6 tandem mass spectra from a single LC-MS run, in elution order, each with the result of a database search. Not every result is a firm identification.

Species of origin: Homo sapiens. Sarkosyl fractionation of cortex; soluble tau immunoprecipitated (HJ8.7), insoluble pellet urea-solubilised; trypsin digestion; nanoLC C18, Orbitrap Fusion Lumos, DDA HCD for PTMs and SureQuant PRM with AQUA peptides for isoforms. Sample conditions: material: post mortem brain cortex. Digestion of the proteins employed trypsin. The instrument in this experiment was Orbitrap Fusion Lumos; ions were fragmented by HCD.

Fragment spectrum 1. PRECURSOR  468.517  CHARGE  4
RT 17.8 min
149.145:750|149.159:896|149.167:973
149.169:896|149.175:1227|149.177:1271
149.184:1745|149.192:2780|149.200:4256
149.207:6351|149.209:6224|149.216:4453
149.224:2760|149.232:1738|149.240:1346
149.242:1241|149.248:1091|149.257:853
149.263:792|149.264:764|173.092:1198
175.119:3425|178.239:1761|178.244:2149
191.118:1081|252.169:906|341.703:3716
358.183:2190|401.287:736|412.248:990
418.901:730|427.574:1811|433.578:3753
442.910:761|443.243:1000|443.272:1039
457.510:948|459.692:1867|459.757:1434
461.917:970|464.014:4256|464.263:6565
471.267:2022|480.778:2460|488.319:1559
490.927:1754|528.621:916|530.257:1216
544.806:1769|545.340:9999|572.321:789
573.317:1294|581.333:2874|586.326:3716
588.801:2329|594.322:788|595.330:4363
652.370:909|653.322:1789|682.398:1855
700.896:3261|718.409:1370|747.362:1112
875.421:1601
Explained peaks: 175.119 [y1+]; 341.703 [y6++]; 358.183 [b4+]; 401.287 [y3+]; 412.248 [b8++]; 442.910 [b12+++]; 443.243 [b12+++ isotope]; 443.272 [a5+]; 461.917 [b13+++]; 464.014 [precursor-H2O++++]; 464.263 [precursor-NH3++++]; 471.267 [b5+]; 480.778 [b9++]; 488.319 [y4+]; 490.927 [b14+++]; 528.621 [b15+++]; 544.806 [b10++]; 545.340 [y5+]; 572.321 [y16+++]; 586.326 [b11-H2O++]; 594.322 [y10-NH3++]; 595.330 [b11++]; 652.370 [y11++]; 682.398 [y6+]; 700.896 [y12++]
Call: RGGSLPVRHQTHGSLLR
Reliability: 0.99

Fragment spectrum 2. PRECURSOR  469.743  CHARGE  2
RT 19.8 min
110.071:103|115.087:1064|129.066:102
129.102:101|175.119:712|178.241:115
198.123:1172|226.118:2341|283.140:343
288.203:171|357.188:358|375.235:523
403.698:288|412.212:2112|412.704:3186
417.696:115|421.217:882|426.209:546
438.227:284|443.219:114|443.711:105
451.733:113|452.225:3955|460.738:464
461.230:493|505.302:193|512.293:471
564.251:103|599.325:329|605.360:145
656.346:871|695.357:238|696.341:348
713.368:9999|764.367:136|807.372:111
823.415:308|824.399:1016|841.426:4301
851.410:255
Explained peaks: 110.071 [imm H]; 175.119 [y1+]; 198.123 [a2+]; 226.118 [b2+]; 283.140 [b3+]; 357.188 [y7++]; 412.212 [y8-H2O++]; 412.704 [y8-NH3++]; 421.217 [y8++]; 460.738 [precursor-H2O++]; 461.230 [precursor-NH3++]; 656.346 [y6+]; 695.357 [y7-H2O+]; 696.341 [y7-NH3+]; 713.368 [y7+]; 764.367 [b8+]; 823.415 [y8-H2O+]; 824.399 [y8-NH3+]; 841.426 [y8+]
Call: PQGSTVHGR
Reliability: 0.75

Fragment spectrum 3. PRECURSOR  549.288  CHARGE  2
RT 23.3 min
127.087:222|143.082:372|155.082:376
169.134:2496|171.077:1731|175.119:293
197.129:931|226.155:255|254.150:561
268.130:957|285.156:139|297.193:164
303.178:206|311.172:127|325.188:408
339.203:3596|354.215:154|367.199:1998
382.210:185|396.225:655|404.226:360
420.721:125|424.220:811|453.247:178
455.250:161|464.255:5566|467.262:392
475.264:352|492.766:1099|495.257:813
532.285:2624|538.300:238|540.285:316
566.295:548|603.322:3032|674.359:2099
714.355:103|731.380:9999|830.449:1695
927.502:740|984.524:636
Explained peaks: 175.119 [y1+]; 404.226 [y4+]; 420.721 [y10-H2O++]; 475.264 [y5+]; 540.285 [precursor-H2O++]
Call: APAGPAGTAGTAR
Reliability: 0.55

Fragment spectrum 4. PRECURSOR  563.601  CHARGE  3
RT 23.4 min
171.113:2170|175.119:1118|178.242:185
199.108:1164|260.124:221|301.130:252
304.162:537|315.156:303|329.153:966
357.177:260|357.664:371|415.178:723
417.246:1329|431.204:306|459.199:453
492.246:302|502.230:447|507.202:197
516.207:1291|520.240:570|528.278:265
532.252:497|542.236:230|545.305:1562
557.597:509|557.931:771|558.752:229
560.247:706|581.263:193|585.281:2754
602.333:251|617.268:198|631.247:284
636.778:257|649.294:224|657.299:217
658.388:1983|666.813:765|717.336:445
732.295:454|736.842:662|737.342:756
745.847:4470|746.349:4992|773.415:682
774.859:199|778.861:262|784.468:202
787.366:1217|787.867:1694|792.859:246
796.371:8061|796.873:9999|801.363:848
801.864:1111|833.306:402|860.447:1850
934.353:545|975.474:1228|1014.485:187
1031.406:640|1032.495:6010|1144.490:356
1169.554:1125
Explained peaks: 175.119 [y1+]; 260.124 [b5++]; 415.178 [b4-NH3+]; 417.246 [y3+]; 507.202 [b9-H2O++]; 516.207 [b9++]; 528.278 [y4-NH3+]; 545.305 [y4+]; 557.597 [precursor-H2O+++]; 557.931 [precursor-NH3+++]; 636.778 [b11++]; 658.388 [y5+]
Call: ESSKSAM(ox)MYIQELR
Reliability: 0.15
Alternative assignments: ESSKSAMM(ox)YIQELR (confidence 0.15)

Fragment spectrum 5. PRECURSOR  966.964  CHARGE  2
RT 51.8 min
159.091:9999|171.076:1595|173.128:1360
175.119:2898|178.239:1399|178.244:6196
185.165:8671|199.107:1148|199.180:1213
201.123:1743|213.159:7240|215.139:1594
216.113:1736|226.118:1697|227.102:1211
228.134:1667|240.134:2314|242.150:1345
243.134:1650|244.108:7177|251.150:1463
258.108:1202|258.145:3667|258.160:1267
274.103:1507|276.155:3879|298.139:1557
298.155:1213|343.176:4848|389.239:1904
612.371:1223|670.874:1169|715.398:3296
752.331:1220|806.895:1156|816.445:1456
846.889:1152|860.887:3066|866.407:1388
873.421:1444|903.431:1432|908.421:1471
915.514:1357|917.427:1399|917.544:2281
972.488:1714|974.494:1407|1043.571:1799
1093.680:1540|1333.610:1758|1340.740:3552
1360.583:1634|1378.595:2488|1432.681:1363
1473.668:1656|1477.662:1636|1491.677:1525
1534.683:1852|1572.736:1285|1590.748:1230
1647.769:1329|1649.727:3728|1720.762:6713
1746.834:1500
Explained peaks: none made
Call: unknown

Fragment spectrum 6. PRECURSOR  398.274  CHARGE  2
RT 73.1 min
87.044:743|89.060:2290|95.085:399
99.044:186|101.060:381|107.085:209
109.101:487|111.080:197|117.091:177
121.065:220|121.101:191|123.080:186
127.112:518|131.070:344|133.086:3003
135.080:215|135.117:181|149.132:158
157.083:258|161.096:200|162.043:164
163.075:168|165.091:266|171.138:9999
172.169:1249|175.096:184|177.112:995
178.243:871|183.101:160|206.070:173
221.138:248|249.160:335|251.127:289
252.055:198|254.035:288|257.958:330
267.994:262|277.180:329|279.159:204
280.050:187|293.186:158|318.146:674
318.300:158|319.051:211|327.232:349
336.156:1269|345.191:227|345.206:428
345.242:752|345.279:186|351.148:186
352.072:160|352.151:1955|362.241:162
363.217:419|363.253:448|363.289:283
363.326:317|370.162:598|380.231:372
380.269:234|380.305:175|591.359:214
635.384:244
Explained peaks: none made
Call: none found